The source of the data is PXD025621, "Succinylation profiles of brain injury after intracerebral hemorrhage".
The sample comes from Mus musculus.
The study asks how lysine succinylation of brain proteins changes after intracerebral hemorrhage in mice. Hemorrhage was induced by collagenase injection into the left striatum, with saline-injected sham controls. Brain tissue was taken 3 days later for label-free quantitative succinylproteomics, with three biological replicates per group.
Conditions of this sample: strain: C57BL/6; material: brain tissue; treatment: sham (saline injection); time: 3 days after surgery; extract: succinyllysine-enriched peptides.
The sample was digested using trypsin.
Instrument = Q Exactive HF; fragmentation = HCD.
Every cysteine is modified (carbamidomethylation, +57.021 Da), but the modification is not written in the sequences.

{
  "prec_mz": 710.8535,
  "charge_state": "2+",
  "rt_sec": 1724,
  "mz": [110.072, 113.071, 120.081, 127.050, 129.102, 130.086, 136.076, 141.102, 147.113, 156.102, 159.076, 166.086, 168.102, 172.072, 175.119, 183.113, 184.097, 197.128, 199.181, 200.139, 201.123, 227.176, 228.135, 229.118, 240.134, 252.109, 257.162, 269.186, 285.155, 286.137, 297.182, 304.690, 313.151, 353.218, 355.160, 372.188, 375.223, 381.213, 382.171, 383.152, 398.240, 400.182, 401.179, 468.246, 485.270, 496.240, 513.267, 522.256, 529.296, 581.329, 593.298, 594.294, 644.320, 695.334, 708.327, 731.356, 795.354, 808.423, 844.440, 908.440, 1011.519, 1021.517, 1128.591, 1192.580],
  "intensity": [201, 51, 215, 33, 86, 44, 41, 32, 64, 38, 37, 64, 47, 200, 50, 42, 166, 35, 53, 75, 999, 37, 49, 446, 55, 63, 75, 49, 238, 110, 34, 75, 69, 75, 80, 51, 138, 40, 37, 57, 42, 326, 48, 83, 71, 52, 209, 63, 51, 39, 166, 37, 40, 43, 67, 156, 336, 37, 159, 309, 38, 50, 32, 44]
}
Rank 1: DIGNIISDAM[Oxidation]K[Succinyl]K
Certainty: 0.99
Mods: oxidation on M10 and succinylation on K11; Chemical formula: C59H101N15O23S; Share of listed intensity explained: 71%; Bond coverage: 10 of 11; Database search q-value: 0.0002; Species: Mus musculus; Stretches of unproven order: D1-I2
Peak annotations: 129.102 -> y1-H2O | 130.086 -> y1-NH3 | 147.113 -> y1 | 172.072 -> internal GN | 199.181 -> internal II-CO | 200.139 -> internal NI-CO | 201.123 -> a2 | 227.176 -> internal II | 228.135 -> internal NI | 229.118 -> b2 | 285.155 -> internal IGN | 286.137 -> b3 | 372.188 -> a4 | 375.223 -> y2 | 382.171 -> b4-H2O | 383.152 -> b4-NH3 | 398.240 -> internal IGNI | 400.182 -> b4 | 485.270 -> a5 | 496.240 -> b5-NH3 | 513.267 -> b5 | 522.256 -> y3 | 529.296 -> y4-CH4SO | 593.298 -> y4 | 644.320 -> y5-CH4SO | 708.327 -> y5 | 731.356 -> y6-CH4SO | 795.354 -> y6 | 844.440 -> y7-CH4SO | 908.440 -> y7 | 1021.517 -> y8 | 1128.591 -> y10-CH4SO | 1192.580 -> y10